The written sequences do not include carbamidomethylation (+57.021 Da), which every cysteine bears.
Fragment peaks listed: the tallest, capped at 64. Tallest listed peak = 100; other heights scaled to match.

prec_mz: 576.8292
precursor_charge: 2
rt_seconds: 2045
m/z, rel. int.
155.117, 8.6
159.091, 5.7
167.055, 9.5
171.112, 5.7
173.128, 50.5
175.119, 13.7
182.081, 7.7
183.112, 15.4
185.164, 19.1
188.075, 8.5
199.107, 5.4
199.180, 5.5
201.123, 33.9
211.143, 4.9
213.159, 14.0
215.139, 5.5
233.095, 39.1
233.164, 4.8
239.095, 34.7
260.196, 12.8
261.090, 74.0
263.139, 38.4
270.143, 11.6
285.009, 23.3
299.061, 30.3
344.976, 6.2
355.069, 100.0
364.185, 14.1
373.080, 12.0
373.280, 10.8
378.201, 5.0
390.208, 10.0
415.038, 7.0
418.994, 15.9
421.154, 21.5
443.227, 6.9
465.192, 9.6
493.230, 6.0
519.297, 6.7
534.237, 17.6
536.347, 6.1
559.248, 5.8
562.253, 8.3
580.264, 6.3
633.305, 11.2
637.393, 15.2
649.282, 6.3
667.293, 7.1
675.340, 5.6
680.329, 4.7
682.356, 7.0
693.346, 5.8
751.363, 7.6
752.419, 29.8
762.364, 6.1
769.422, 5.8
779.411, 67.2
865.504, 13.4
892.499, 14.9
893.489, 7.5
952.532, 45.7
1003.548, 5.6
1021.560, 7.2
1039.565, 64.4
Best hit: ISSLDTYILK
Est. probability: 0.99
Other candidates: none found
Molecular formula: C53H89N11O17; Precursor error: +0.0 ppm; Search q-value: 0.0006; Observed mass: 1151.644 Da; Residues whose order the peaks leave open: L9-K10
Ion assignments: 173.128 -> a2; 183.112 -> b2-H2O; 201.123 -> b2; 260.196 -> y2; 270.143 -> b3-H2O; 373.280 -> y3; 378.201 -> internal TYI; 493.230 -> internal LDTY; 536.347 -> y4; 637.393 -> y5; 752.419 -> y6; 762.364 -> b7-H2O; 865.504 -> y7; 952.532 -> y8; 1021.560 -> y9-H2O; 1039.565 -> y9

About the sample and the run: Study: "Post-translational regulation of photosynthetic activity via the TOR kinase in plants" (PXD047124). Material from Nicotiana benthamiana was analysed. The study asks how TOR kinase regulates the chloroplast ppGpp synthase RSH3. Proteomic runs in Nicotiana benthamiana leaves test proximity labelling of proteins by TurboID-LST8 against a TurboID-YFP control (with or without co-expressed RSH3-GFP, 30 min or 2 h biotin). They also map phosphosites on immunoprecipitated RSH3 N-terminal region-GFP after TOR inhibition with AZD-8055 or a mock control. Sample conditions: material: leaf; treatment: biotin labelling; time: 30 min; extract: streptavidin enrichment of biotinylated proteins. The proteins were cleaved with trypsin. MS instrument: Q Exactive | fragmentation: HCD.